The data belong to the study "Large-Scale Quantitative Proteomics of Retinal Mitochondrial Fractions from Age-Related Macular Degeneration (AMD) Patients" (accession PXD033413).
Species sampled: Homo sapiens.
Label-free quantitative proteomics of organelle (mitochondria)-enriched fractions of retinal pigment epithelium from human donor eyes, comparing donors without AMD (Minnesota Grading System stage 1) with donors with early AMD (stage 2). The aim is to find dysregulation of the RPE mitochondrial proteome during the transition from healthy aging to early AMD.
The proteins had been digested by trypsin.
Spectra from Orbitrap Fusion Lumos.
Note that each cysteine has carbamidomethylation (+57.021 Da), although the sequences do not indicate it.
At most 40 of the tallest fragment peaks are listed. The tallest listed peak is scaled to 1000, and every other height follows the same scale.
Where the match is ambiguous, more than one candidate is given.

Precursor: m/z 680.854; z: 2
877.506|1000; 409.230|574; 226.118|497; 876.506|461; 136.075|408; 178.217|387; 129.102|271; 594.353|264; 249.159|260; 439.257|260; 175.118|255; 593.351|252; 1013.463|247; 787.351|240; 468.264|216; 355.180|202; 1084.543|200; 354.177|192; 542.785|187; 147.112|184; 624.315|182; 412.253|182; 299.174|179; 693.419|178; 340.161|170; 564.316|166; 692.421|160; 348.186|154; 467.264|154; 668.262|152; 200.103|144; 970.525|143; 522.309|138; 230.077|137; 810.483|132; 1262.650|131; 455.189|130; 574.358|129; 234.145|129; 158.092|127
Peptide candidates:
1) IYNCHVLLNSK: secure
Theoretical neutral mass: 1359.6969 Da
Share of listed intensity explained: 27%
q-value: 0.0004
Protein: Deaminated glutathione amidase (NIT1, Q86X76)
Protein positions: 142-152
Organism: Homo sapiens
Order taken from the database: H5-V6
What each peak is: 136.08: Y immonium | 129.10: y1-H2O | 249.16: a2 | 787.35: b6 | 1084.54: y9 | 542.79: y9^2 | 147.11: y1 | 624.32: y10^2 | 348.19: y3 | 970.53: y8 | 810.48: y7 | 574.36: y5 | 234.15: y2